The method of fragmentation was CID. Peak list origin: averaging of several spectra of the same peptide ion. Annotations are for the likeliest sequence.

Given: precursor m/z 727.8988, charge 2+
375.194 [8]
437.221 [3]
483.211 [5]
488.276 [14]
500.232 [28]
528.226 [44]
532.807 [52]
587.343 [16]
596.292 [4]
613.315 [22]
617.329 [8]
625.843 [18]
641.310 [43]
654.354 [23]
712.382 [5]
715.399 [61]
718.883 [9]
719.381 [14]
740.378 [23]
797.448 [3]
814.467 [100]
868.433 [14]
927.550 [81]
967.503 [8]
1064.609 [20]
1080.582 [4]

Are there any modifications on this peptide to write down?
No, there is none to report.

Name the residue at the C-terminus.
R, arginine.

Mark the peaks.
* 375.194 = y3+
* 437.221 = int WHL
* 488.276 = y4+
* 500.232 = a4+
* 528.226 = b4+
* 532.807 = y9++
* 587.343 = y5+
* 613.315 = a5+
* 617.329 = y10-NH3++
* 625.843 = y10++
* 641.310 = b5+
* 654.354 = y11++
* 712.382 = a6+
* 715.399 = y6+
* 718.883 = precursor-H2O++
* 719.381 = precursor-NH3++
* 740.378 = b6+
* 797.448 = y7-NH3+
* 814.467 = y7+
* 868.433 = b7+
* 927.550 = y8+
* 967.503 = b8+
* 1064.609 = y9+
* 1080.582 = b9+

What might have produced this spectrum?
* FGWHLVQVLAER | 99%

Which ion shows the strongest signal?
At m/z 814.467 the ion is y7+, which denotes the last 7 residues (VQVLAER), charge 1+.

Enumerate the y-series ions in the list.
y3, y4, y5, y6, y7, y8, y9, y10 and y11.

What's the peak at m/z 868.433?
The ion b7+ accounts for m/z 868.433: the first 7 residues (FGWHLVQ), charge 1+.

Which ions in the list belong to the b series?
b4, b5, b6, b7, b8 and b9.